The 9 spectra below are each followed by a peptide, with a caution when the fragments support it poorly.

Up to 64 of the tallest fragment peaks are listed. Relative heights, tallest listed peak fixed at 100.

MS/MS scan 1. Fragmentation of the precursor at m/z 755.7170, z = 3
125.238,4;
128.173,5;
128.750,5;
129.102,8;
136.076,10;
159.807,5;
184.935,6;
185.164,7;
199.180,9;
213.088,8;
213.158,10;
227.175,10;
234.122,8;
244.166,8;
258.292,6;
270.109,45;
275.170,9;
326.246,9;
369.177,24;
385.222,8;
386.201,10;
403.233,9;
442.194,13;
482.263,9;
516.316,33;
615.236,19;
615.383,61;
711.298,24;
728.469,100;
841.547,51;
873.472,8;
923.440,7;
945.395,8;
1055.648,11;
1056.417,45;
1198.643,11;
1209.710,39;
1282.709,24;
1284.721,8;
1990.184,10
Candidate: GEGDQQPDTQPGDVIIVLQQK (confidence 0.90)
Matched peaks: y6 728.469, y5 615.383, y7 841.547, int(PGD) 270.109, b10 1056.417, y11 1209.710, y4 516.316, int(PGDV) 369.177, b6 615.236, int(QPDT) 442.194, y9 1055.648, int(II) 227.175, int(VI) 213.158, y3-NH3 386.201, y2 275.170, int(II-CO) 199.180, y3 403.233, int(VII) 326.246, int(PGDVI) 482.263, y3-H2O 385.222, int(PD) 213.088, y1-H2O 129.102, int(VI-CO) 185.164

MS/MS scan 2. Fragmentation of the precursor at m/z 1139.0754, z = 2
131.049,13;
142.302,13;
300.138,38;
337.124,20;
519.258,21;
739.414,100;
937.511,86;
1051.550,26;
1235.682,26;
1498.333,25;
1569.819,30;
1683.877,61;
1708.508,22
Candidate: MPAFFN(deam)GLYALNPTPGHTSLK (confidence 0.85)
Matched peaks: y7 739.414, y9 937.511, y16 1683.877, b3 300.138, y10 1051.550, y12 1235.682

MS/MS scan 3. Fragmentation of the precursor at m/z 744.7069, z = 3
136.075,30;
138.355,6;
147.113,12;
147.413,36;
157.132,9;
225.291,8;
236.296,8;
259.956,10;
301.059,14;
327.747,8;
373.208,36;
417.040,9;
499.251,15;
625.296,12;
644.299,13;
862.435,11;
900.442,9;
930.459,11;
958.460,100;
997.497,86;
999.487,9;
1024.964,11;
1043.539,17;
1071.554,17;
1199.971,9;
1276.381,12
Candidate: QRTEEISNIYPNADNIPEK at M+1 (confidence 0.90)
Matched peaks: b8 958.460, y9 997.497, y3 373.208, Y immonium 136.075, b9 1071.554, y9++ 499.251, b5 644.299, y1 147.113, int(PNADNI) 625.296, a8 930.459, y8 900.442

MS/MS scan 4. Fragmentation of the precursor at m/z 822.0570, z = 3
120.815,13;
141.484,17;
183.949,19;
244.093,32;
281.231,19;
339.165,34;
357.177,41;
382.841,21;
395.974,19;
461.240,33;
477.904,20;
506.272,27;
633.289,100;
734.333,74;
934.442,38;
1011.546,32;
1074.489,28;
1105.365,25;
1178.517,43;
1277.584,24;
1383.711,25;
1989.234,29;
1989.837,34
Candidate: ENLITTSAEDIVDESLTGN(deam)GQEK (confidence 0.85)
Matched peaks: y6 633.289, y7 734.333, y11 1178.517, b3 357.177, y9 934.442, b3-H2O 339.165, y4 461.240, b2 244.093, b10 1074.489, y12 1277.584

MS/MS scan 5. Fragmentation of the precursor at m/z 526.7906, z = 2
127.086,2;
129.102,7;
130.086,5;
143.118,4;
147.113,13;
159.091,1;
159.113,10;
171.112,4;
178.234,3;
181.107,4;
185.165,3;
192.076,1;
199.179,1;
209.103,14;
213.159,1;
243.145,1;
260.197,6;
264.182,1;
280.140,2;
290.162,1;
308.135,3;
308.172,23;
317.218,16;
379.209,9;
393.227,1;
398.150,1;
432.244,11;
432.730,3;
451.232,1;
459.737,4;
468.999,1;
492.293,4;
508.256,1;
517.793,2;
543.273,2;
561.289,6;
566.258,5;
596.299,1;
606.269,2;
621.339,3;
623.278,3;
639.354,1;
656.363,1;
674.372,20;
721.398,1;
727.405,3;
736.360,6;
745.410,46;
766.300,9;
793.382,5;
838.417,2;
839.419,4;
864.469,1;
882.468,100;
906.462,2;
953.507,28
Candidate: VAHALEN(deam)GLK (confidence 0.99)
Matched peaks: y8 882.468, y7 745.410, y9 953.507, b3 308.172, y6 674.372, y3 317.218, int(AH) 209.103, y1 147.113, y4 432.244, b4 379.209, y1-H2O 129.102, b7 736.360, y5 561.289, y2 260.197, y1-NH3 130.086, b8 793.382, a2 143.118, b5 492.293, b2 171.112, int(AH-CO) 181.107, y8-H2O++ 432.730, b6 621.339, y7-H2O 727.405, parent-H2O++ 517.793, int(AHA) 280.140, y5-H2O 543.273, b9 906.462, y6-H2O 656.363, int(HALE) 451.232, b3-H2O 290.162, y8-H2O 864.469, int(AHAL) 393.227

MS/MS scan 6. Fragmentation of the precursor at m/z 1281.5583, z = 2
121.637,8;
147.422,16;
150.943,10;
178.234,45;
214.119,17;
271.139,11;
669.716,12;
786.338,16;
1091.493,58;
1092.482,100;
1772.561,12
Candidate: NVGLYMDDTPTFDPHAGFDYER at M+2 (confidence 0.60)
Matched peaks: y9 1091.493, b2 214.119, y6 786.338, b3 271.139

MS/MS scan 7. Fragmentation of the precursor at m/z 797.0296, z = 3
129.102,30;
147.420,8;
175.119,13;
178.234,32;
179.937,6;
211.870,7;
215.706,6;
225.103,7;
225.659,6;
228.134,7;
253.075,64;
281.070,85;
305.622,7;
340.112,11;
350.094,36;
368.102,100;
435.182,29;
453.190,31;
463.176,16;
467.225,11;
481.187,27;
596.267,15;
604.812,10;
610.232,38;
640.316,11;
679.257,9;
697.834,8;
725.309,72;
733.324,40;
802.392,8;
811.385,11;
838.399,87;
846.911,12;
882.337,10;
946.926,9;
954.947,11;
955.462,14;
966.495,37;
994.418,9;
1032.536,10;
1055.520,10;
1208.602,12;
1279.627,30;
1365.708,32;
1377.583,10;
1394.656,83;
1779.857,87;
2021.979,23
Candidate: C(pyrocam)HSLESANIDANQKIEEYER (confidence 0.75)
Matched peaks: b3 368.102, y15 1779.857, y6 838.399, b2 281.070, y11 1394.656, y5 725.309, a2 253.075, b5 610.232, y7 966.495, b3-H2O 350.094, a4 453.190, y10 1279.627, b4 481.187, y17 2021.979, b4-H2O 463.176, y4 596.267, y1 175.119, y9 1208.602, y14++ 846.911, y3 467.225, y13++ 811.385, y10++ 640.316, y16++ 954.947, a3 340.112, b8 882.337, b6-H2O 679.257, y13-H2O++ 802.392, y11++ 697.834, int(NI) 228.134, b5++ 305.622

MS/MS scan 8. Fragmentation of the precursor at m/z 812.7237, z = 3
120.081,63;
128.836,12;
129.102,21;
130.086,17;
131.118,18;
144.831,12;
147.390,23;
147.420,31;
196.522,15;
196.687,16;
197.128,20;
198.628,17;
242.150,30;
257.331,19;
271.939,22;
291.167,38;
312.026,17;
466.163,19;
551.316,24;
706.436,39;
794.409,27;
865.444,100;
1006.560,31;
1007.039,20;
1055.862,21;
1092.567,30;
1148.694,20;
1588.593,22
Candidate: LQTAAAEAEDQSENLAQDFLSGK (confidence 0.90)
Matched peaks: y8 865.444, F immonium 120.081, y3 291.167, y10 1092.567, b2 242.150, y7 794.409, y5 551.316, y1-H2O 129.102, y1-NH3 130.086

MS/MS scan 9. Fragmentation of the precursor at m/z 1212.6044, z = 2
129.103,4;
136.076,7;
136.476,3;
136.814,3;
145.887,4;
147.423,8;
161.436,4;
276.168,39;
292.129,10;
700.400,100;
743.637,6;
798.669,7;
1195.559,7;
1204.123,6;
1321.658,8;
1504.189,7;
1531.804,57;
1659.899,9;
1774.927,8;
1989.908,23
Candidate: EEYQVDKPIYTEIDPLVDTR at M+1 (confidence 0.90)
Matched peaks: y6 700.400, y13 1531.804, y2 276.168, int(YQ) 292.129, y14 1659.899, y15 1774.927, y11 1321.658, Y immonium 136.076

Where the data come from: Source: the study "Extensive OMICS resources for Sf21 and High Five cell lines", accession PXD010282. Species in the dataset: Spodoptera frugiperda and Trichoplusia ni. Protease for the digest: trypsin. Fragment m/z values are singly charged equivalents where a charge could be assigned, and as recorded otherwise.